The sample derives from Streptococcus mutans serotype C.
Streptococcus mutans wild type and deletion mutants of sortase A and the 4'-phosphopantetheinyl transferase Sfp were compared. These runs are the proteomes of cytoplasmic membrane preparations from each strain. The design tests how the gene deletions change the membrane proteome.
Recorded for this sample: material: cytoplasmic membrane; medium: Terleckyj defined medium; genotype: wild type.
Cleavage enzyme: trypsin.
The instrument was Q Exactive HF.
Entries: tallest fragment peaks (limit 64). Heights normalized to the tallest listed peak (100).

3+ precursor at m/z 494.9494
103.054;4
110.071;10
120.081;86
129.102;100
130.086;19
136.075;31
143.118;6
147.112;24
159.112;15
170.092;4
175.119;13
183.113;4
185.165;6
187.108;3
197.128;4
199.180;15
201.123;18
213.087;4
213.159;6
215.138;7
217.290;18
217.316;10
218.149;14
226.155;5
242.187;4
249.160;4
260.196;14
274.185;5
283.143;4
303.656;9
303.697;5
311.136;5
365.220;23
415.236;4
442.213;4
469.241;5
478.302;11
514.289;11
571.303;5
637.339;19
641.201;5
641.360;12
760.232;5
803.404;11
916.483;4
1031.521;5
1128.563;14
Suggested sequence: IIKPDGAFYIFAK - 0.99
PTMs: none; Elemental formula: C74H111N15O17; Calculated monoisotopic mass: 1481.8282 Da; Error: -1.3 ppm; Share of listed intensity explained: 66%; Backbone bonds with an ion: 8 of 12; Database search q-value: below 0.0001; Protein: Aminotransferase (IGS65_007805, A0AAX1K1Z3); Position in protein: 314-326; Organism: Streptococcus mutans; Order not fixed by the main ion series: I1-K3, G6-F8
Peaks accounted for:
103.054;4 n/a
110.071;10 n/a
120.081;86 F immonium
129.102;100 y1-H2O
130.086;19 y1-NH3
136.075;31 Y immonium
143.118;6 n/a
147.112;24 y1
159.112;15 n/a
170.092;4 n/a
175.119;13 n/a
183.113;4 y3++
185.165;6 n/a
187.108;3 n/a
197.128;4 n/a
199.180;15 a2
201.123;18 y2-NH3
213.087;4 PD internal
213.159;6 n/a
215.138;7 n/a
217.290;18 n/a
217.316;10 n/a
218.149;14 y2
226.155;5 KP internal
242.187;4 IK internal
249.160;4 n/a
260.196;14 n/a
274.185;5 n/a
283.143;4 FY-CO internal
303.656;9 n/a
303.697;5 n/a
311.136;5 FY internal
365.220;23 y3
415.236;4 n/a
442.213;4 n/a
469.241;5 n/a
478.302;11 y4
514.289;11 n/a
571.303;5 n/a
637.339;19 n/a
641.201;5 n/a
641.360;12 y5
760.232;5 n/a
803.404;11 n/a
916.483;4 y8
1031.521;5 y9
1128.563;14 y10